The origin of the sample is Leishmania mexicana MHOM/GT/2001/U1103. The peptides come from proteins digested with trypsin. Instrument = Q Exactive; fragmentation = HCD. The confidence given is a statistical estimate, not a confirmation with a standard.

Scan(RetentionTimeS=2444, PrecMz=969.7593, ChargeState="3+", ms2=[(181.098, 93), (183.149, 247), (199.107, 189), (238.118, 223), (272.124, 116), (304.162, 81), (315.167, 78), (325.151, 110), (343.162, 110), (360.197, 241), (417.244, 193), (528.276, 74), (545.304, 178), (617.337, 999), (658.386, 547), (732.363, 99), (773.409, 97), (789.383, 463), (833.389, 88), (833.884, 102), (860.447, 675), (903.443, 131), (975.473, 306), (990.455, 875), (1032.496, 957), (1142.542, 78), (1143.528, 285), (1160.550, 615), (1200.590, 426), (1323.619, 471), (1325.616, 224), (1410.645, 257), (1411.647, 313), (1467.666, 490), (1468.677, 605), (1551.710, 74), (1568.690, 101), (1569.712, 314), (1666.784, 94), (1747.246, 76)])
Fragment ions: 360.197 = y4+, 617.337 = y7+ +GSL, 732.363 = y8+ +N[Deamidated], 789.383 = y9+ +G, 903.443 = y10+ +N, 990.455 = y11+ +S, 1200.590 = y13+ +PI, 1410.645 = y30++, 1468.677 = y16-H2O+, 272.124 = internal SPS, 315.167 = internal ISN, 343.162 = internal SPSA
Top hit: SGDGESPSAGVQYDADGNPISNGN[Deamidated]GSLGAGR (strong)
Modified residues: deamidation on N24
Molecular formula: C116H179N37O51
Monoisotopic mass: 2906.2551 Da
Explained intensity: 38%
Source protein: Enkurin domain-containing protein (LMXM_20_0270, E9AUG8)
Residues: 132-162
Precursor neutral mass: 2906.256 Da